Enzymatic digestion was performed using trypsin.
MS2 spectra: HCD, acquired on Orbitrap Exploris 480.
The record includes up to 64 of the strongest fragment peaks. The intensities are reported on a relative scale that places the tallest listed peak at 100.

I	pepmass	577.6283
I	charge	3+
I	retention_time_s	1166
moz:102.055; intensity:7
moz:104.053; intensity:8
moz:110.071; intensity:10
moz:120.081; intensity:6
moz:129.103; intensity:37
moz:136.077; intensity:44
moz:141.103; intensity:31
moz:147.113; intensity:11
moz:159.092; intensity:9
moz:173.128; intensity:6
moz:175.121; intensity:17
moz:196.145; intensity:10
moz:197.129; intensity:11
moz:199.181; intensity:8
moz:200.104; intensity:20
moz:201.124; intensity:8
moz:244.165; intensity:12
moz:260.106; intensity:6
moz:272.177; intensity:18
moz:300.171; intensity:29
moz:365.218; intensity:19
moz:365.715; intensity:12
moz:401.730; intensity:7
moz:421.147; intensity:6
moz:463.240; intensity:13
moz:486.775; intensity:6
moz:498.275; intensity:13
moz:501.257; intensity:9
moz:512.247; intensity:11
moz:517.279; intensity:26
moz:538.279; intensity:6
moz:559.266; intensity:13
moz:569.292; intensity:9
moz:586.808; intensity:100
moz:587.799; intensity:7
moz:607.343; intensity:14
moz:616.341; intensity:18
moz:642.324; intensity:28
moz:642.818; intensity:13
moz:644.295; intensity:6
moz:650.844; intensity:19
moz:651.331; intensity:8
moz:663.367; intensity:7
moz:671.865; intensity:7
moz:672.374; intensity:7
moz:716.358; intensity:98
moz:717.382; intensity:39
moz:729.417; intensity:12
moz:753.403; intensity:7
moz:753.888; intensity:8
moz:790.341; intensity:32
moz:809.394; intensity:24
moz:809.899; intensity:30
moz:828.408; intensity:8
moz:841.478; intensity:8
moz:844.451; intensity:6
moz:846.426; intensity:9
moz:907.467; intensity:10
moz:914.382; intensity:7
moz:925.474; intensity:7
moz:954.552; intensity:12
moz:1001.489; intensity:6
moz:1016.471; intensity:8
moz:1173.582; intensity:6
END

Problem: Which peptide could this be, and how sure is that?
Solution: IWMQPGSESAEAIRR
ID confidence: confident

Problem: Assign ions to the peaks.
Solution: {"imm. E": 102.055, "imm. M": 104.053, "imm. W": 159.092, "y1": 175.121, "a2": 272.177, "b2": 300.171, "y7++": 401.730, "y9-NH3++": 501.257, "y10++": 538.279, "b4": 559.266, "y11++": 586.808, "y12-NH3++": 642.324, "y12++": 650.844, "y13++": 716.358, "y14++": 809.394, "y14++ M+1": 809.899, "y9-NH3": 1001.489}

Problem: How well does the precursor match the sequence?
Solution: By calculation the m/z is 577.6263, which means an error of +3.5 ppm.

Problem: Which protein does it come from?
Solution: CoA binding domain protein (DEACI_1961, A0A8S0Y2W5), residues 94 to 108.

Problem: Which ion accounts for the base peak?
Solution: At m/z 586.808 the ion is y11++, which denotes the last 11 residues (PGSESAEAIRR), charge 2+.

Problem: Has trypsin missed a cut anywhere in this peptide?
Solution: The missed-cleavage count is 1, with no cut after R14.